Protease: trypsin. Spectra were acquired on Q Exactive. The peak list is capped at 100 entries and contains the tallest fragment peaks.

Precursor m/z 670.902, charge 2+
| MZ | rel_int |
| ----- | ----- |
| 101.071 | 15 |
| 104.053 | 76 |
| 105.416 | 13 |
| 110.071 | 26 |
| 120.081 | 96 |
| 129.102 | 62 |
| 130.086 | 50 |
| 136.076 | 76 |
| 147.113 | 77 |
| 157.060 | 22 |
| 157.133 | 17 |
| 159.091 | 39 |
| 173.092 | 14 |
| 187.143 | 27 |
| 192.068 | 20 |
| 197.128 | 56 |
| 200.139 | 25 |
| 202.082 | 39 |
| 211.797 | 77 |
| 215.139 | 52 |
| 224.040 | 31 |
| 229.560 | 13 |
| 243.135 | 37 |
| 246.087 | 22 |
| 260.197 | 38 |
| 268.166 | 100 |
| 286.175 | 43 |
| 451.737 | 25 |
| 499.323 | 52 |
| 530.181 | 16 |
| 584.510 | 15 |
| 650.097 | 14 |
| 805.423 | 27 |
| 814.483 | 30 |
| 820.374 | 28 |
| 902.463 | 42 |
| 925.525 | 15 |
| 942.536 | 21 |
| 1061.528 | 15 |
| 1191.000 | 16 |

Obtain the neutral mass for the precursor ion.
Applying (m/z − 1.00728) × 2 yields 1339.789 Da.

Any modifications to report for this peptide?
No, there is none to report.

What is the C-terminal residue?
Lysine, K.

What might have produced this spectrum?
ITALQAMLPAALK (confidence 0.99)

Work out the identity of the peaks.
147.11 = y(1)+, 260.20 = y(2)+, 499.32 = y(5)+, 814.48 = y(8)+, 942.54 = y(9)+, 215.14 = b(2)+, 286.18 = b(3)+, 129.10 = y(1)-H2O+, 130.09 = y(1)-NH3+, 925.53 = y(9)-NH3+, 197.13 = b(2)-H2O+, 268.17 = b(3)-H2O+, 187.14 = a(2)+, 173.09 = int. TA, 101.07 = imm. Q, 104.05 = imm. M

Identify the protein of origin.
Replication restart protein PriA (priA, P94461), residues 97 to 109.